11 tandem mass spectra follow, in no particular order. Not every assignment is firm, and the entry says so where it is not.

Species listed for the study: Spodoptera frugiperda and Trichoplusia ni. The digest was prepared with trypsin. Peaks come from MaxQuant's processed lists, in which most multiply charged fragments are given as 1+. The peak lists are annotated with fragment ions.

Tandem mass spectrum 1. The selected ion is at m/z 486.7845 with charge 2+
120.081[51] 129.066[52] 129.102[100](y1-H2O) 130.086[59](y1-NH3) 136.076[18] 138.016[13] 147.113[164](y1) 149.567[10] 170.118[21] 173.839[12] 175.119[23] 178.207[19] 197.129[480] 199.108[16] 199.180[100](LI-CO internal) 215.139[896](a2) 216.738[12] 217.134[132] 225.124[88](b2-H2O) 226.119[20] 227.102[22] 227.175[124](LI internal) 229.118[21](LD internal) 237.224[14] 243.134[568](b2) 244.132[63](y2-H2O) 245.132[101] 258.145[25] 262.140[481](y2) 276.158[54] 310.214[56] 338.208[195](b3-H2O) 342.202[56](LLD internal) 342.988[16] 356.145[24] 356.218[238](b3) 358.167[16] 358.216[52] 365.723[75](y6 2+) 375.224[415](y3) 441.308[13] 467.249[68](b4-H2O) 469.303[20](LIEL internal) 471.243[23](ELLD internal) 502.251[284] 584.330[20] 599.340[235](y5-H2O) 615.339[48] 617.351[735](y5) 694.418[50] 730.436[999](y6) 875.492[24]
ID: ELIELLDK 55% or EILELLDK 15%

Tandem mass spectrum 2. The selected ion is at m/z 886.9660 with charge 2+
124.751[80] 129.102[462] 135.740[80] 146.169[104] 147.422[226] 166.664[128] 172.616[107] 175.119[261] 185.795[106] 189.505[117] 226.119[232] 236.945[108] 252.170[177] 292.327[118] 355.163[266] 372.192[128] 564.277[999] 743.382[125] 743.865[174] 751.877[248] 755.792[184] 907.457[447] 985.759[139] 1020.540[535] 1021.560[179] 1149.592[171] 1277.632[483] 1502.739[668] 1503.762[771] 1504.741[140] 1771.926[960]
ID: none found

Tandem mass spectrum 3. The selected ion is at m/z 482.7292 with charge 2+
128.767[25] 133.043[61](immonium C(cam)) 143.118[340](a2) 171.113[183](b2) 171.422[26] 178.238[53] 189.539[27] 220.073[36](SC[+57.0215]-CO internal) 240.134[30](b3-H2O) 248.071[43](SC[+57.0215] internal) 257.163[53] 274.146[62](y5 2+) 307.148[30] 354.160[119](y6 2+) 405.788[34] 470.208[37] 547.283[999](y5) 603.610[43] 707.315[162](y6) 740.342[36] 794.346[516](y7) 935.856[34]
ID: GLSC[+57.0215]PSSTR 75%

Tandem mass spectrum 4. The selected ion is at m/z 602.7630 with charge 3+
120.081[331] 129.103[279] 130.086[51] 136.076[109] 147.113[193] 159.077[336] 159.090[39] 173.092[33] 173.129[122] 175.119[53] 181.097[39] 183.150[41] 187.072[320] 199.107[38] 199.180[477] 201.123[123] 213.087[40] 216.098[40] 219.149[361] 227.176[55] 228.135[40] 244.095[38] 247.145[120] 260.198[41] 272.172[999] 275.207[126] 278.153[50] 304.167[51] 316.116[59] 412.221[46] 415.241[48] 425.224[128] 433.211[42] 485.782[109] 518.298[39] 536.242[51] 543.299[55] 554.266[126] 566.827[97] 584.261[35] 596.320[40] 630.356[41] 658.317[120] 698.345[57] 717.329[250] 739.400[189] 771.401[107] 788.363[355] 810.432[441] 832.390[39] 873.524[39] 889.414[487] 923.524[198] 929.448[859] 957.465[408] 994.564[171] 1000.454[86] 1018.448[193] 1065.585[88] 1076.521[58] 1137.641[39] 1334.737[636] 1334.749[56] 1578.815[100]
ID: none found

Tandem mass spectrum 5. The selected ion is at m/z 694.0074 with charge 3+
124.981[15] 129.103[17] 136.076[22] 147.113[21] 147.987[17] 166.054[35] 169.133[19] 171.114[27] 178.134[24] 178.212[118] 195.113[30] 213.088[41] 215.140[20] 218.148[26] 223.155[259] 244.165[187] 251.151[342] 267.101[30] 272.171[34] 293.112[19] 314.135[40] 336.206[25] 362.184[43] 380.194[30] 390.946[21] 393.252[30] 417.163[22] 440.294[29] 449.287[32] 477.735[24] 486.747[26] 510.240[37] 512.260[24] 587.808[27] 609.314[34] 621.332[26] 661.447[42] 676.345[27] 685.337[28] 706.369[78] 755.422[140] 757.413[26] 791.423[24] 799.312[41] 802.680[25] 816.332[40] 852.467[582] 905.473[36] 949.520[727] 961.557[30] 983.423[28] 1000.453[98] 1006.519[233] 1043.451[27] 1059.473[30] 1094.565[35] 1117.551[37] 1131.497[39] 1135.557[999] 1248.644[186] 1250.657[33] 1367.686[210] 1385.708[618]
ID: no confident match

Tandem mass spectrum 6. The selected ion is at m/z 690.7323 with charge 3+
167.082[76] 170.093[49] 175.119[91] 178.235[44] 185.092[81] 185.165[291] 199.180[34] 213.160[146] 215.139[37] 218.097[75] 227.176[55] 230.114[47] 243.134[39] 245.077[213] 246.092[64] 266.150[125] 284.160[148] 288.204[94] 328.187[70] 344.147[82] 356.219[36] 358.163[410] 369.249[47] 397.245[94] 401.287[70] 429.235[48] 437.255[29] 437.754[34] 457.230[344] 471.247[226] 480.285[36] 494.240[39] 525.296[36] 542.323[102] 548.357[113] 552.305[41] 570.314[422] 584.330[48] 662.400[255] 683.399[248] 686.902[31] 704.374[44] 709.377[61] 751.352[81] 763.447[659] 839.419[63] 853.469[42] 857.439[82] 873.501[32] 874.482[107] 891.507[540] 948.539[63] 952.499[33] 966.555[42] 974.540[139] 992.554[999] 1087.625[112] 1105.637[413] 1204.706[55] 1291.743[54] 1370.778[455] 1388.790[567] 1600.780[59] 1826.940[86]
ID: no reliable match

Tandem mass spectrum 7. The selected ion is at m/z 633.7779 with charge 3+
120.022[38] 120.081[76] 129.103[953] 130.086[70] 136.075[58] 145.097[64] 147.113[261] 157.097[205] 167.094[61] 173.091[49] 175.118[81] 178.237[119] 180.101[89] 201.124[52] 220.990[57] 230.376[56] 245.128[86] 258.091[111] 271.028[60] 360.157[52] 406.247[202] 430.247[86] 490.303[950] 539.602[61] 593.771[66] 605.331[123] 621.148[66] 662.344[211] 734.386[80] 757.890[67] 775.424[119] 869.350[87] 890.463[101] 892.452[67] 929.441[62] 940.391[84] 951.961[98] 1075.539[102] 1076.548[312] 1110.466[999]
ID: not identified

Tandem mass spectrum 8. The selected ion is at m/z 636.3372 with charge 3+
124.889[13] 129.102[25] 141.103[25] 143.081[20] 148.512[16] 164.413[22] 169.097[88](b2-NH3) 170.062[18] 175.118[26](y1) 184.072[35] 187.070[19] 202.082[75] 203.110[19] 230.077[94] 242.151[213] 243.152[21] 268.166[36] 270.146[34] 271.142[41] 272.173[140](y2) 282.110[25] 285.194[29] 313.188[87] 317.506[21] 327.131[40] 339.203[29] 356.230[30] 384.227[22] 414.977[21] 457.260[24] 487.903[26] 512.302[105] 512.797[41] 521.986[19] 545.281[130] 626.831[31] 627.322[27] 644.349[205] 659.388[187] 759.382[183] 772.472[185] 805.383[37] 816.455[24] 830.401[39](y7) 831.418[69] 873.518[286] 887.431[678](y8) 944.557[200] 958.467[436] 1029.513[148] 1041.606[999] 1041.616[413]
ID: KGHSIIDVGLGDAKEDPR 40%

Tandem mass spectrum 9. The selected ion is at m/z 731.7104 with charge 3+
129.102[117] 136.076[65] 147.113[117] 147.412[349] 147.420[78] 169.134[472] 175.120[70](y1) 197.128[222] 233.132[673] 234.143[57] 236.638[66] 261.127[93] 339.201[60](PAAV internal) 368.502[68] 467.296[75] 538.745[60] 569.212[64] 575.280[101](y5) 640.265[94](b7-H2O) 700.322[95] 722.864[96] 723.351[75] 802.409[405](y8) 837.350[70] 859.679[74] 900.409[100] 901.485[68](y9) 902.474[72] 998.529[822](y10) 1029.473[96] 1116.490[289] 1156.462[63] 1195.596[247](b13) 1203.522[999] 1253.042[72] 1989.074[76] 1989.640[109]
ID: [-17.0265]-QESSATAAKPAAVPVAGVGEVDR 60%

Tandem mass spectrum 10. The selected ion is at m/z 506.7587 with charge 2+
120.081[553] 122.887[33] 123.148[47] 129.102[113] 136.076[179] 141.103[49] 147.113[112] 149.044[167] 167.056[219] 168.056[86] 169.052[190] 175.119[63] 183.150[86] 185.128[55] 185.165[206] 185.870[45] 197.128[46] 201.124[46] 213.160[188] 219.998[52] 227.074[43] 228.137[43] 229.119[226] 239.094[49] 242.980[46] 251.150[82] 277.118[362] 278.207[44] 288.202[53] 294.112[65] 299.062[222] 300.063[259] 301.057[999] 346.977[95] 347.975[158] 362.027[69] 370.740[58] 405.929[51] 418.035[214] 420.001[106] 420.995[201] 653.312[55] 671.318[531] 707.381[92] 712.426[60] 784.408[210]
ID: no confident match

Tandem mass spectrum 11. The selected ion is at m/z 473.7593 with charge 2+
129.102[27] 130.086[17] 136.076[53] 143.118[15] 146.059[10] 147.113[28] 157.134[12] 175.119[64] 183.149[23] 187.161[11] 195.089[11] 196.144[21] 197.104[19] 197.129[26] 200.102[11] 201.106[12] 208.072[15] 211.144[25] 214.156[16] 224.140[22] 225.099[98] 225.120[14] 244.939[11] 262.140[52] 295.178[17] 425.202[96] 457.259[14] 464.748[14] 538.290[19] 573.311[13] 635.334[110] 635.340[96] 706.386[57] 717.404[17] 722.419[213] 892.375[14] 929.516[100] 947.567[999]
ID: no confident match